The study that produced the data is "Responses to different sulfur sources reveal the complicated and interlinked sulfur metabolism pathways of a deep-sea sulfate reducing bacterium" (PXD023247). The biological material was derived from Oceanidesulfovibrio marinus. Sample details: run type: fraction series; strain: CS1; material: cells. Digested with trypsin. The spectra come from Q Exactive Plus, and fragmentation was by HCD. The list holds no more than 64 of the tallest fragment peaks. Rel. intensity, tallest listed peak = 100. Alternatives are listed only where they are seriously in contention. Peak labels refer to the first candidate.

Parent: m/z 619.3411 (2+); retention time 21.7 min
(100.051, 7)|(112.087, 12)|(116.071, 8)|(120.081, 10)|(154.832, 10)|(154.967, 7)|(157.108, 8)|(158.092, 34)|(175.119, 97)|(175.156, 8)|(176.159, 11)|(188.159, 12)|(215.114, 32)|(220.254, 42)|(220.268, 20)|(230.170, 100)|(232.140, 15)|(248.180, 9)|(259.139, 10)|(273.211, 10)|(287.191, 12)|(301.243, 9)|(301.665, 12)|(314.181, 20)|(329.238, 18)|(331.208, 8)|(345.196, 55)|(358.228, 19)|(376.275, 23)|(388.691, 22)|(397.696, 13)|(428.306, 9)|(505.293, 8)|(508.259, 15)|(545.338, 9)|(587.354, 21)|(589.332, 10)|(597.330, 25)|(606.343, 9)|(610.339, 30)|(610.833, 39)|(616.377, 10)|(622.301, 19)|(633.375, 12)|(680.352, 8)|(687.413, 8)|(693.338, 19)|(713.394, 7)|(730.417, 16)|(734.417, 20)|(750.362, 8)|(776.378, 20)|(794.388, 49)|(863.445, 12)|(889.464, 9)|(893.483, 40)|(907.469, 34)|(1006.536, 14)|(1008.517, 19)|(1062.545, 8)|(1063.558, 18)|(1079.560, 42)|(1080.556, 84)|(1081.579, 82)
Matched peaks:
mz,ion
175.12,y1
232.14,y2
331.21,y3
545.34,y5
616.38,y6
730.42,y7
893.48,y8
345.20,b1
508.26,b2
622.30,b3
693.34,b4
794.39,b5
907.47,b6
1006.54,b7
1063.56,b8
157.11,y1-H2O
158.09,y1-NH3
215.11,y2-NH3
314.18,y3-NH3
713.39,y7-NH3
776.38,b5-H2O
889.46,b6-H2O
610.34,precursor-H2O++
112.09,imm(R-NH3)
230.17,tag ion
Suggested sequence: (tmt)-DYNATIVGR 99%
Modified residues: a TMT 6/10/11-plex tag on the N-terminus | Chemical formula: C51[13C]4H89N14[15N]O17 | Share of listed intensity explained: 49% | From protein: Probable periplasmic serine endoprotease DegP-like (DQK91_11640, A0A6P1ZI47) | Protein positions: 130-138 | Species: Oceanidesulfovibrio marinus | Observed mass: 1236.668 Da | Residues whose order the peaks leave open: none
Likely interfering peptide: (tmt)-GAFTGAEK(tmt), charge 2, m/z 619.86; its peaks: b2 358.23, y1 376.28, b3 505.29, b4 606.34, y4 633.38, b7 863.45